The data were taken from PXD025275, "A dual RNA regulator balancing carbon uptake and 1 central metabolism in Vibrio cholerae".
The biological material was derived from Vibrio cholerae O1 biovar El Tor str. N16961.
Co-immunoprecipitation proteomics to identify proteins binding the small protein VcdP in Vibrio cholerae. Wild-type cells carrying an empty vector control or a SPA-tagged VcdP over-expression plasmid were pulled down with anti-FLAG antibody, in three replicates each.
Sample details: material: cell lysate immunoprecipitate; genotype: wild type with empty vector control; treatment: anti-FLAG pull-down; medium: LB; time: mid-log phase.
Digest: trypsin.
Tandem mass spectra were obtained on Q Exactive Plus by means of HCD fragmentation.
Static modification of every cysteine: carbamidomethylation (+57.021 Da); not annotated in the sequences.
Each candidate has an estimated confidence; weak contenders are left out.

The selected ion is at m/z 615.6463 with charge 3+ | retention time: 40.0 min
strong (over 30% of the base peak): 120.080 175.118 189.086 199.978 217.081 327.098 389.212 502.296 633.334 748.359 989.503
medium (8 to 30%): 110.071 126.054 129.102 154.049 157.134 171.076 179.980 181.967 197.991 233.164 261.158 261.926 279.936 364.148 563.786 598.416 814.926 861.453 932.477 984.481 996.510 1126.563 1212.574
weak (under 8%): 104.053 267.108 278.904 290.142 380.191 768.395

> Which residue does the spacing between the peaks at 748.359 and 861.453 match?
Difference 113.094, in line with leucine or isoleucine (L/I) (residue mass 113.084).

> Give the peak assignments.
175.118 y1+ +R, 290.142 y2+ +D, 389.212 y3+ +V, 502.296 y4+ +I, 633.334 y5+ +M, 748.359 y6+ +D, 861.453 y7+ +I, 932.477 y8+ +A, 989.503 y9+ +G, 1126.563 y10+ +H, 563.786 y10++, 814.926 y14++, 217.081 b2+ +SE, 364.148 b3+ +F, 984.481 b9+, 1212.574 b11+ +ID, 189.086 a2+, 233.164 internal-FL-CO, 261.158 internal-FL, 267.108 internal-EH, 380.191 internal-LEH, 104.053 imm(M), 110.071 imm(H), 120.080 imm(F)

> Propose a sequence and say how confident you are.
1. SEFLLEHGAIDMIVDR (prob. 85%)
2. SEFLLEHGALDMIVDR (prob. 15%)
Mass alone cannot separate the I and L versions.

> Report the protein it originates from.
Acetyl-coenzyme A carboxylase carboxyl transferase subunit beta (accD, Q9KTA3), residues 250 to 265.

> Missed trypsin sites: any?
None.

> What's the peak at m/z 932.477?
m/z: 932.477 | Ion: y8+ | Description: the last 8 residues (AIDMIVDR), charge 1+

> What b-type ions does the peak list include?
b2, b3, b9 and b11.